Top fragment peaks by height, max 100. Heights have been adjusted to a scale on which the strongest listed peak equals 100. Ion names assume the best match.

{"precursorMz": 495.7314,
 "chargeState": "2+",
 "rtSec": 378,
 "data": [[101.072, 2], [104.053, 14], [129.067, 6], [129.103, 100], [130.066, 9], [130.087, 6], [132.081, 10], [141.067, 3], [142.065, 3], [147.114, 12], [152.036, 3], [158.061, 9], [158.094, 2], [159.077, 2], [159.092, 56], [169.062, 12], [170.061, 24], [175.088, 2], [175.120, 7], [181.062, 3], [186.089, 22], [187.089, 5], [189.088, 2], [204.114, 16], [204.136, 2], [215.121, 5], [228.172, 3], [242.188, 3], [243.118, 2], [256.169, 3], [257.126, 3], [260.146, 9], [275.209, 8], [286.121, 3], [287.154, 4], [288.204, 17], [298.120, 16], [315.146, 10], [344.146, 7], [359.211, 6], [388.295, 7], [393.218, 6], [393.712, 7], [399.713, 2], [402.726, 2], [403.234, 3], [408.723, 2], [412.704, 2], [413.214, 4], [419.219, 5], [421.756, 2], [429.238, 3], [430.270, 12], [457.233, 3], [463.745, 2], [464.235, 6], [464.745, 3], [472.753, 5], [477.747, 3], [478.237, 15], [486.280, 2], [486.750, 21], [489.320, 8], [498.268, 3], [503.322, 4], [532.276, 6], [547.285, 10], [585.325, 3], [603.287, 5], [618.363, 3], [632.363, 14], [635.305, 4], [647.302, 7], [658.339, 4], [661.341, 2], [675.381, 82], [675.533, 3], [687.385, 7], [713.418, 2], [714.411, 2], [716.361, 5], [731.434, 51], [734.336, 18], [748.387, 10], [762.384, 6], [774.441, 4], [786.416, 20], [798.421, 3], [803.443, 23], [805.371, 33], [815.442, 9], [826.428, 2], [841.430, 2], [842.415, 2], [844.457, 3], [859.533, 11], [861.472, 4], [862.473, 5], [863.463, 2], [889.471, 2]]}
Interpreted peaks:
* 101.072 = imm Q
* 158.094 = a2
* 169.062 = b2-17
* 175.120 = y1
* 186.089 = b2
* 257.126 = b3
* 288.204 = y2
* 315.146 = y5-18^2
* 403.234 = y3
* 532.276 = y4
* 647.302 = y5
* 734.336 = y6
* 805.371 = y7
Interpretation: GQASDEDIR (99%)
Mass error: +6.9 ppm | Matched intensity: 15% | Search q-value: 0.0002 | From protein: Cob(I)alamin adenosyltransferase (DEACI_1896, A0A8S0WFP7) | Observed mass: 989.448 Da | Stretches of unproven order: G1-Q2
Apparently also in the isolation window: WQGESVRK, charge 2, m/z 495.26; its peaks: y1 147.114, y4 489.320, y5 618.363, y6 675.381, y7 803.443

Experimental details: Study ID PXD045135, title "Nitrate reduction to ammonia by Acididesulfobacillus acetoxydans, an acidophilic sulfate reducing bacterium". The analysed material came from Acididesulfobacillus acetoxydans. Recorded for this sample: strain: DSM 29876; material: cells; medium: anoxic basal medium with glycerol and yeast extract; time: mid-exponential phase; treatment: nitrate as electron acceptor (20 mM nitrate). Cleavage enzyme: trypsin. Fragmentation: HCD; instrument: Orbitrap Exploris 480.